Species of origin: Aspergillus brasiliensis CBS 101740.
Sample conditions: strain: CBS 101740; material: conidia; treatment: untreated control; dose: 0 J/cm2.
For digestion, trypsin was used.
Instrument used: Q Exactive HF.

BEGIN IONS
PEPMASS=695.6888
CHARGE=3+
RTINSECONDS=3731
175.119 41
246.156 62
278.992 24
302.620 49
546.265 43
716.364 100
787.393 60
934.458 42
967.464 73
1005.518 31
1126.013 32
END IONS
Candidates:
1. IAM[Oxidation]VDNHAVLAFAGLNADAR (90%)
Modifications: oxidation on M3
Monoisotopic mass: 2084.0473 Da
Precursor mass error: -1.3 ppm
Matched intensity: 81%
Bonds covered: 8 of 19
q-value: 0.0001
Species: Aspergillus brasiliensis
Residues the ladder does not order: I1-D5, N6-V9, G14-D18
Annotation: 175.119 y1; 246.156 y2; 716.364 y7; 787.393 y8; 934.458 y9; 1005.518 y10; 546.265 b5; 967.464 b9